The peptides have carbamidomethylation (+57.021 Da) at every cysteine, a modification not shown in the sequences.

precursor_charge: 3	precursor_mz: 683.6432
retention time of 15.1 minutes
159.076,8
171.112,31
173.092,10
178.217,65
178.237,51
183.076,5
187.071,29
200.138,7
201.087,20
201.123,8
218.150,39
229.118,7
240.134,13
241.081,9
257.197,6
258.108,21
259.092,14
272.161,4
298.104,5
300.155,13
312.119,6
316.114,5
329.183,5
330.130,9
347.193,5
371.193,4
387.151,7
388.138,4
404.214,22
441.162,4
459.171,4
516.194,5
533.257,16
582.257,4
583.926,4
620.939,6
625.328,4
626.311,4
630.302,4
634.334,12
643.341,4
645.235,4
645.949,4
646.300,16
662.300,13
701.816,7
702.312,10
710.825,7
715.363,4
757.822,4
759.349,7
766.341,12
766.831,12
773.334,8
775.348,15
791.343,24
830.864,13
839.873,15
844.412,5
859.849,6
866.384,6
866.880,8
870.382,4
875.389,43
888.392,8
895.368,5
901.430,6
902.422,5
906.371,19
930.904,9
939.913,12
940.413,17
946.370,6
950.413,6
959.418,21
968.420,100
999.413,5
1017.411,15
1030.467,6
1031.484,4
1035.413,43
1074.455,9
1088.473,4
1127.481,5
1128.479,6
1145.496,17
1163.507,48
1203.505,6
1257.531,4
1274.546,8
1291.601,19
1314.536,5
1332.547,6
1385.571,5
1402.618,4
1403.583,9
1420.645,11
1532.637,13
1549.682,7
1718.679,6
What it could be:
1. IGEAEEEKKEDEEEGEAK (near certain)
Modified residues: none
Matched intensity: 72%
Cleavages seen: 16 of 17
Measured neutral mass: 2047.908 Da
Residues whose order the peaks leave open: A17-K18
Assignments: 159.08 [internal GE-CO], 171.11 [b2], 173.09 [internal EA-CO], 183.08 [internal EA-H2O], 187.07 [internal GE], 200.14 [y2-H2O], 201.09 [internal EA], 201.12 [y2-NH3], 218.15 [y2], 241.08 [internal EE-H2O], 257.20 [internal KK], 258.11 [internal GEA], 259.09 [internal EE], 272.16 [a3], 298.10 [internal EEG-H2O], 300.16 [b3], 312.12 [internal EAE-H2O], 316.11 [internal EEG], 329.18 [y3-H2O], 330.13 [internal EAE], 347.19 [y3], 371.19 [b4], 387.15 [internal GEAE], 388.14 [internal EEE], 404.21 [y4], 459.17 [internal EAEE], 533.26 [y5], 582.26 [y10^2+], 583.93 [y15^3+], 645.95 [y17^3+], 646.30 [y11^2+], 662.30 [y6], 701.82 [y12-H2O^2+], 702.31 [y12-NH3^2+], 710.83 [y12^2+], 766.34 [y13-H2O^2+], 766.83 [y13-NH3^2+], 773.33 [y7-H2O], 775.35 [y13^2+], 791.34 [y7], 830.86 [y14-H2O^2+], 839.87 [y14^2+], 866.38 [y15-H2O^2+], 866.88 [y15-NH3^2+], 875.39 [y15^2+], 906.37 [y8], 930.90 [y16-H2O^2+], 939.91 [y16^2+], 940.41 [y16^2+ isotope], 959.42 [y17-H2O^2+], 968.42 [y17^2+], 1017.41 [y9-H2O], 1035.41 [y9], 1145.50 [y10-H2O], 1163.51 [y10], 1291.60 [y11], 1420.65 [y12], 1549.68 [y13]

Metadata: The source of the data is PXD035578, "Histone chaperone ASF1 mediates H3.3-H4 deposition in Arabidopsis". organism=Arabidopsis thaliana. The study asks whether the Arabidopsis histone chaperone ASF1 works with the HIRA (H3.3) or CAF-1 (H3.1) deposition pathway. Immunoprecipitation-mass spectrometry of tagged ASF1A and ASF1B from inflorescences identified interacting proteins, alongside genetic, chromatin and transcriptomic analyses of asf1 mutants. Experimental condition: strain: Col-0; method: IP-MS, 140 min gradient, Orbitrap. Digestion of the proteins employed trypsin. Spectra were acquired by HCD fragmentation.